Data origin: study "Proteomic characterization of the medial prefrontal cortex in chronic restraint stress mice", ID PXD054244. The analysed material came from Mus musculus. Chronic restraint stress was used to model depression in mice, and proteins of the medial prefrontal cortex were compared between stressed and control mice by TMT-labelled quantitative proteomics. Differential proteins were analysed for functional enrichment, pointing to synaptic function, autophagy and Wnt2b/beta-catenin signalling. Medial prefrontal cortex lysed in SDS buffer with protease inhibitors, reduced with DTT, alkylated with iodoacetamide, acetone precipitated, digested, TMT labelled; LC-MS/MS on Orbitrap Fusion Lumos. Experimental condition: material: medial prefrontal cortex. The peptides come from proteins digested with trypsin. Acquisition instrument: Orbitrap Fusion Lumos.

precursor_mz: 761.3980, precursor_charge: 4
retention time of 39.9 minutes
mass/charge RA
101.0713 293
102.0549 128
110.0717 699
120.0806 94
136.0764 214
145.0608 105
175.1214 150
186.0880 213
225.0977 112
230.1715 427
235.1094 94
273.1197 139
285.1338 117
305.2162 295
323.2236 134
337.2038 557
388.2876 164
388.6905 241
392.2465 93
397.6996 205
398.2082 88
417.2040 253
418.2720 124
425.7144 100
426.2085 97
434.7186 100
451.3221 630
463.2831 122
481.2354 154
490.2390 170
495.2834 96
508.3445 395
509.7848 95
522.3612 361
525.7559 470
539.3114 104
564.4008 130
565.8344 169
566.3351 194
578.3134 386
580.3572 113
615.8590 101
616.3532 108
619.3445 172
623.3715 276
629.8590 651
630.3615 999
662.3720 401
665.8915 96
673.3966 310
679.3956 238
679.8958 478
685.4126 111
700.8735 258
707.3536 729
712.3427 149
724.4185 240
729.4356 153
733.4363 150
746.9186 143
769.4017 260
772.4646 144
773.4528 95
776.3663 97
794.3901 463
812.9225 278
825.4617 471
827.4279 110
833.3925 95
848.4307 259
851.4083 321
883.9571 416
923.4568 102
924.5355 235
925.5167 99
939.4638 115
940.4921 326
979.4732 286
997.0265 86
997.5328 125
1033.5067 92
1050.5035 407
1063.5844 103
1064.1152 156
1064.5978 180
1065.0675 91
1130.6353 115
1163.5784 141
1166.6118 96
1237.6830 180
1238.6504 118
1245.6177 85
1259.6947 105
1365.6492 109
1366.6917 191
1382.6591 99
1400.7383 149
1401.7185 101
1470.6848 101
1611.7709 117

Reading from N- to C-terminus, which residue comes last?
K, that is, lysine.

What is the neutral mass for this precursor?
The expression (m/z − 1.00728) × 4 evaluates to 3041.563 Da.

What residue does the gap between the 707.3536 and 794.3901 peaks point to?
Taking the difference yields 87.0365, in agreement with serine (S), residue mass 87.0320.

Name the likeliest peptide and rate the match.
(+304.21)-SADESGQALLAASHYASDEVREK(+304.21), high, 99%

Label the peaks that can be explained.
ion	m/z
y1	451.3221
y2	580.3572
y4++	418.2720
y7	1166.6118
y8	1237.6830
y8++	619.3445
y9	1400.7383
y9++	700.8735
y10++	769.4017
y11++	812.9225
y12++	848.4307
y13++	883.9571
y14++	940.4921
y15++	997.0265
b1	392.2465
b2	463.2831
b3	578.3134
b4	707.3536
b5	794.3901
b6	851.4083
b7	979.4732
b8	1050.5035
b9	1163.5784
b5-H2O	776.3663
b6-H2O	833.3925
b12-NH3	1401.7185
internal-SGQ	273.1197
Q immonium	101.0713
E immonium	102.0549
H immonium	110.0717
Y immonium	136.0764
intact tag	305.2162
y15++ M+1	997.5328

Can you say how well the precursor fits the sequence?
Compared with the calculated m/z (761.3961), the error amounts to +2.6 ppm.

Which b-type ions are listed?
b1, b2, b3, b4, b5, b6, b7, b8 and b9.

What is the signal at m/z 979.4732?
m/z 979.4732 is b7: the first 7 residues (SADESGQ), charge 1+.